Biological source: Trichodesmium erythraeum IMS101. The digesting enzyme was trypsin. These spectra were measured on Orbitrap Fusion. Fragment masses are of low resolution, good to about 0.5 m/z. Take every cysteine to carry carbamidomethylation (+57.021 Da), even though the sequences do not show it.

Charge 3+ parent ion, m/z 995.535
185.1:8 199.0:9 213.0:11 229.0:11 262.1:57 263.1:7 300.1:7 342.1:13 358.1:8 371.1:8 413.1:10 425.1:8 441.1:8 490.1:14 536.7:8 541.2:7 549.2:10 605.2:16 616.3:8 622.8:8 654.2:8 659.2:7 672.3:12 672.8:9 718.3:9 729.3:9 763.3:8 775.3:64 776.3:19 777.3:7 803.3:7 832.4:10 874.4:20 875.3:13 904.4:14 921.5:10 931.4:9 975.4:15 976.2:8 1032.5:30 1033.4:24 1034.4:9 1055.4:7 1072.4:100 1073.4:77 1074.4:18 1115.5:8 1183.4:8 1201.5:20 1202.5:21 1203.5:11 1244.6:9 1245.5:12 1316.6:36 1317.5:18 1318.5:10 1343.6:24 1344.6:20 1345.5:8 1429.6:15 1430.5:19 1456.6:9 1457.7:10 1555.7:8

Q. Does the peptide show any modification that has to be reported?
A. Negative.

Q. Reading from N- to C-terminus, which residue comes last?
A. R, that is, arginine.

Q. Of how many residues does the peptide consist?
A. Peptide length = 28 residues.

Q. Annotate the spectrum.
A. 262.1 (y2 +SR), 490.1 (y4 +ID), 605.2 (y5 +D), 718.3 (y6 +L), 775.3 (y7 +G), 874.4 (y8 +V), 975.4 (y9 +T), 1072.4 (y10 +P), 536.7 (y10++), 1201.5 (y11 +E), 1316.6 (y12 +D), 659.2 (y12++), 1429.6 (y13 +L), 229.0 (b2 +LD), 342.1 (b3 +L), 413.1 (b4 +A), 541.2 (b6 +AG), 654.2 (b7 +L), 904.4 (b9 +LH), 1032.5 (b10 +Q), 1244.6 (b12 +PD), 622.8 (b12++), 1343.6 (b13 +V), 672.3 (b13++), 729.3 (b14++ +L), 1555.7 (b15 +V), 1055.4 (y10-NH3), 1183.4 (y11-H2O), 776.3 (y7 iso1), 875.3 (y8 iso1), 1033.4 (b10 iso1), 1073.4 (y10 iso1), 1317.5 (y12 iso1), 1344.6 (b13 iso1)

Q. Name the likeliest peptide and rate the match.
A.
* LDLAAGLLHQPDVLVLDEPTVGLDIDSR, near certain